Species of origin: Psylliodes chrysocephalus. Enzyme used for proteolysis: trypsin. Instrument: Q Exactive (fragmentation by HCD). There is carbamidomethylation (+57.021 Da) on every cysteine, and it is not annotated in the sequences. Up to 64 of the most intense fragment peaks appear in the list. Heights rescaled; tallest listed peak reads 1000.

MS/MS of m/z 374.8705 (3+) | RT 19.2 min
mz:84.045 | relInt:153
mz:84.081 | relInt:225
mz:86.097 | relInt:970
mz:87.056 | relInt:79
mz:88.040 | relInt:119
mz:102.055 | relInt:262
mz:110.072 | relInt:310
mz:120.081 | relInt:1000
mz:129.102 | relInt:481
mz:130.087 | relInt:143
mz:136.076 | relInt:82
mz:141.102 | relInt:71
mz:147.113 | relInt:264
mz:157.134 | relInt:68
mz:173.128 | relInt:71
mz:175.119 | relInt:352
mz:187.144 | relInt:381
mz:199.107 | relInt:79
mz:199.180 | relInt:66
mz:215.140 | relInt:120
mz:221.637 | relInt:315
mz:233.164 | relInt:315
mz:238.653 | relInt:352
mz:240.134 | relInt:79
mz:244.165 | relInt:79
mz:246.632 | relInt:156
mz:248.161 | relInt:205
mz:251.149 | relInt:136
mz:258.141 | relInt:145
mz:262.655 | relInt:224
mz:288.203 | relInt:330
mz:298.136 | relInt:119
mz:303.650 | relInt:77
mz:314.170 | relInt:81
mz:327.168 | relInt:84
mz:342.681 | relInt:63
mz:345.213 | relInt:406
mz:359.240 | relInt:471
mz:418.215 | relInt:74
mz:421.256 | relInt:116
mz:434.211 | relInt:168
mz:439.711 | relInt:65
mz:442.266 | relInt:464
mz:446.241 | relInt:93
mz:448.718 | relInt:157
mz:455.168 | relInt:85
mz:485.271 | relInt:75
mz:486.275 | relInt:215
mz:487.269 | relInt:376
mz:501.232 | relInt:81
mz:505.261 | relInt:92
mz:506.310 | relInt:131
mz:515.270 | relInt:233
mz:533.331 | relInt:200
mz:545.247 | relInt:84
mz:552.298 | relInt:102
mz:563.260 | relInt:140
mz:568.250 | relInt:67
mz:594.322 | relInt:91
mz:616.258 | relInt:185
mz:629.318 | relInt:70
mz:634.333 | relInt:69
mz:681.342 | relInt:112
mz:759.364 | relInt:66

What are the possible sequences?
LIHGMEPPTK, confident

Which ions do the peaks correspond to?
86.097	L/I immonium
129.102	y1-H2O
442.266	y4
345.213	y3
221.637	y4²⁺
110.072	H immonium
147.113	y1
102.055	E immonium
84.081	K-NH3 immonium
248.161	y2
448.718	y8²⁺
84.045	E-H2O immonium
130.087	y1-NH3
421.256	b4
681.342	b6
552.298	b5
505.261	y9²⁺
455.168	internal-HGME
199.180	a2
759.364	y7
439.711	y8-H2O²⁺

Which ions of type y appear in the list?
y1, y2, y3, y4, y7, y8 and y9.

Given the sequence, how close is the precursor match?
Taking 374.8707 as the calculated m/z, the error equals -0.6 ppm.

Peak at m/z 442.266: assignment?
m/z 442.266 = y4; the last 4 residues (PPTK), charge 1+.